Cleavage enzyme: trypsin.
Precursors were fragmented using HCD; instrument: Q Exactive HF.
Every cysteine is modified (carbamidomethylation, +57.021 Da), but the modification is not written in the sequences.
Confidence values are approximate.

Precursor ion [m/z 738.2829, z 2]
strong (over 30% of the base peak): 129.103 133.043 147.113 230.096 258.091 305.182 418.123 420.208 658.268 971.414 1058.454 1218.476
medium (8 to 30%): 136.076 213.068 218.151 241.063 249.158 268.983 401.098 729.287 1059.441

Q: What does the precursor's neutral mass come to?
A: Multiplying (m/z − 1.00728) by 2 gives a neutral mass of 1474.551 Da.

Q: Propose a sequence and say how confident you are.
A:
#1 CPCSDCYLDSAK, probability 0.99

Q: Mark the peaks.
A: 129.103 y1-H2O; 133.043 a1; 136.076 immonium Y; 147.113 y1; 218.151 y2; 230.096 a2; 258.091 b2; 305.182 y3; 418.123 b3; 420.208 y4; 658.268 y11²⁺; 729.287 p-H2O²⁺; 971.414 y8; 1058.454 y9; 1218.476 y10

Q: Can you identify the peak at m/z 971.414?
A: That's y8 at m/z 971.414, in other words the last 8 residues (DCYLDSAK), charge 1+.

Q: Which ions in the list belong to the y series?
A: y1, y2, y3, y4, y8, y9, y10 and y11.